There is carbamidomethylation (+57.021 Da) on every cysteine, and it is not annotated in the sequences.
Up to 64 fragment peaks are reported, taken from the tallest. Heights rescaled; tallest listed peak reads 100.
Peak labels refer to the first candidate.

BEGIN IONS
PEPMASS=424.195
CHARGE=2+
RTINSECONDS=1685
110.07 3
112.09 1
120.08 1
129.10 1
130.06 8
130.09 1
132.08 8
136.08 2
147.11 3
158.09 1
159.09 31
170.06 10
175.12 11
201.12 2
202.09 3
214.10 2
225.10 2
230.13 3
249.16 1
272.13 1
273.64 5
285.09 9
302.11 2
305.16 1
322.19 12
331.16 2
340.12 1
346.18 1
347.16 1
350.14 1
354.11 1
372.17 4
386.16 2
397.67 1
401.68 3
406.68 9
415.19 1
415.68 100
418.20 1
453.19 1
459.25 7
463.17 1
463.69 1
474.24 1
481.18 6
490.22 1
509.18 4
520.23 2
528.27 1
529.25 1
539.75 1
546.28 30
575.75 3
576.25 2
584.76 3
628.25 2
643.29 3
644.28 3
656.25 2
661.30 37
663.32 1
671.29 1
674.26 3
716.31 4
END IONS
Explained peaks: 415.68 prec-NH3++; 661.30 y5; 159.09 imm. W; 546.28 y4; 322.19 y2; 175.12 y1; 459.25 y3; 273.64 y4++; 372.17 int(SHF); 110.07 imm. H; 644.28 y5-NH3; 643.29 y5-H2O; 331.16 y5++; 225.10 int(SH); 302.11 b2; 158.09 y1-NH3; 305.16 y2-NH3; 120.08 imm. F; 112.09 imm. R-NH3; 529.25 y4-NH3; 528.27 y4-H2O; 340.12 int(DSH); 415.19 prec-H2O++
Call: WDSHFR
Conf.: 99%
Modified residues: none | Elemental formula: C39H50N12O10 | Calculated monoisotopic mass: 846.3773 Da | Matched intensity: 69% | Bond coverage: 5 of 5 | Organism: Homo sapiens | Order not shown by the fragments: none

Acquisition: The sample material stems from Homo sapiens. Protease: trypsin. Fragmentation was done with HCD.